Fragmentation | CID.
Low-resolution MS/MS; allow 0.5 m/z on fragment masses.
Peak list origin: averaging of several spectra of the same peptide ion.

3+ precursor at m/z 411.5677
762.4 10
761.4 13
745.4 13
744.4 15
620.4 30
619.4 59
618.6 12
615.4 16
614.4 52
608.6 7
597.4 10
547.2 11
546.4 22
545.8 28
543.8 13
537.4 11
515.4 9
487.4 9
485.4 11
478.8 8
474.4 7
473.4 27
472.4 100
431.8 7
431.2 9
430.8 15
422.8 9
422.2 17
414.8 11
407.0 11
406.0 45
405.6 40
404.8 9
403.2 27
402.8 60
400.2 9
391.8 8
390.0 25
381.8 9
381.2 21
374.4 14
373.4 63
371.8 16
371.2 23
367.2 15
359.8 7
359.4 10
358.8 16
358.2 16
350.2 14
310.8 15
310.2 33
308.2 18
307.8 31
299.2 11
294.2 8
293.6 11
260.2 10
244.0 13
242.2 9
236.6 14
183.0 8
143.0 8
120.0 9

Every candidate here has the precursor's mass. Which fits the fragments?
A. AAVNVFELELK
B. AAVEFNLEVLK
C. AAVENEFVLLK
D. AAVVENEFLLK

Option C: AAVENEFVLLK. Counting the matched b and y ions gives 5 for A, 9 for B, 14 for C and 6 for D.

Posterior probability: 0.99
Ion assignments:
mz,ion
120.0,imm(F)
143.0,b2
242.2,b3
260.2,y2
307.8,b6(2+)
310.2,y5(2+)
371.2,b4
373.4,y3
374.4,y3 isotope
381.2,b7(2+)
406.0,precursor-H2O(3+)
430.8,b8(2+)
472.4,y4
473.4,y4 isotope
485.4,b5
487.4,b9(2+) or y8-H2O(2+)
543.8,b10(2+)
545.8,y9(2+)
614.4,b6
615.4,b6 isotope
619.4,y5
620.4,y5 isotope
761.4,b7